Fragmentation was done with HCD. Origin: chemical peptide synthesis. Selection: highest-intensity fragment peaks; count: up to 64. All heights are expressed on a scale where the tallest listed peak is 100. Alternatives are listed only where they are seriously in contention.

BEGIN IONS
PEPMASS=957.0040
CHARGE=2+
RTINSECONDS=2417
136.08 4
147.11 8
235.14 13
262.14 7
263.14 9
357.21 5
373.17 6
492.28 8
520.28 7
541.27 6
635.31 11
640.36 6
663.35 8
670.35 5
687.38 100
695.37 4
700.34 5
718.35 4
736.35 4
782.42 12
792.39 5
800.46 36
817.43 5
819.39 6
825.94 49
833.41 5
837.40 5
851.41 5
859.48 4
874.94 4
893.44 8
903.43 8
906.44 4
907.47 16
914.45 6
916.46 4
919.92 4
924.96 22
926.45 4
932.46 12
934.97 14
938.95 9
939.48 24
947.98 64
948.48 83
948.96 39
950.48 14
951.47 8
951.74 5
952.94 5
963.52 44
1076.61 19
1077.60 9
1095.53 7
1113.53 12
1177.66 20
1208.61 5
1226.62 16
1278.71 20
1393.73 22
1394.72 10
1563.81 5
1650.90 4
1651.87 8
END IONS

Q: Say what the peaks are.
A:
- 147.11: y1+ +K
- 262.14: y2+ +D
- 687.38: y6+
- 800.46: y7+ +I
- 963.52: y8+ +Y
- 1076.61: y9+ +L
- 1177.66: y10+ +T
- 1278.71: y11+ +T
- 1393.73: y12+ +D
- 1563.81: y14+ +GL
- 782.42: y14++
- 1650.90: y15+ +S
- 825.94: y15++
- 907.47: y16++ +Y
- 263.14: b2+ +VY
- 520.28: b5+ +SGL
- 635.31: b6+ +D
- 736.35: b7+ +T
- 837.40: b8+ +T
- 950.48: b9+ +L
- 1113.53: b10+ +Y
- 1226.62: b11+ +I
- 1651.87: b15+
- 670.35: y6-NH3+
- 718.35: b7-H2O+
- 819.39: b8-H2O+
- 932.46: b9-H2O+
- 1095.53: b10-H2O+
- 1208.61: b11-H2O+
- 817.43: b15-H2O++
- 874.94: b16-H2O++
- 235.14: a2+
- 492.28: a5+
- 947.98: p-H2O++
- 948.48: p-NH3++
- 373.17: int(SGLD)
- 136.08: imm. Y

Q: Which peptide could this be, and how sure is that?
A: VYSGLDTTLYIPRTADK
Conf.: 0.99

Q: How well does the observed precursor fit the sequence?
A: Compared with the calculated m/z (957.0044), the error amounts to -0.4 ppm.

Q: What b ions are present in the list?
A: b2, b5, b6, b7, b8, b9, b10, b11 and b15.

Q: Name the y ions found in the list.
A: y1, y2, y6, y7, y8, y9, y10, y11, y12, y14, y15 and y16.